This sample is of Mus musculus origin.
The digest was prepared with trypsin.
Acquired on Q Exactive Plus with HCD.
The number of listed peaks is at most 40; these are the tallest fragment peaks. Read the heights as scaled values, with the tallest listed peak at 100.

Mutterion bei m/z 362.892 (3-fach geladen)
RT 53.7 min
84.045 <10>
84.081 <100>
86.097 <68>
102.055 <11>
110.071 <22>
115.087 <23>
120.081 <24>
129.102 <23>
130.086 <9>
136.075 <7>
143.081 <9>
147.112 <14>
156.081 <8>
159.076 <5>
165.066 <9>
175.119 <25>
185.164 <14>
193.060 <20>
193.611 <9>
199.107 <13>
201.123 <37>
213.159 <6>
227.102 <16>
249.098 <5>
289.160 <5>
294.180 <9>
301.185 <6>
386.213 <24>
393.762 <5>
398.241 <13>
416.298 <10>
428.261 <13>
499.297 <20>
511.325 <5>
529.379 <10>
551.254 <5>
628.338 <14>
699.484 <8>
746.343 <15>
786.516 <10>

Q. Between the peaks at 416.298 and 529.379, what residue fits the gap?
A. Subtraction gives 113.081, which matches the residue mass of leucine or isoleucine (L/I) (113.084).

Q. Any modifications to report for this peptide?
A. No, none to report.

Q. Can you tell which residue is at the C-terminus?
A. R, arginine.

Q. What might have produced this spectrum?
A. AAGTSGLILKR
Chance of being right: 99%

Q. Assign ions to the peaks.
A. 84.081: imm. K-NH3 | 86.097: imm. L/I | 115.087: a2 | 143.081: b2 | 175.119: y1 | 393.762: y7^2 | 416.298: y3 | 529.379: y4 | 699.484: y6 | 786.516: y7

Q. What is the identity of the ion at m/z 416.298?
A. The peak at m/z 416.298 is y3: the last 3 residues (LKR), charge 1+.

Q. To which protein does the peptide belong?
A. Inositol-trisphosphate 3-kinase A (Itpka, Q8R071), residues 198 to 208.

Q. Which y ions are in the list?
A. y1, y3, y4, y6 and y7.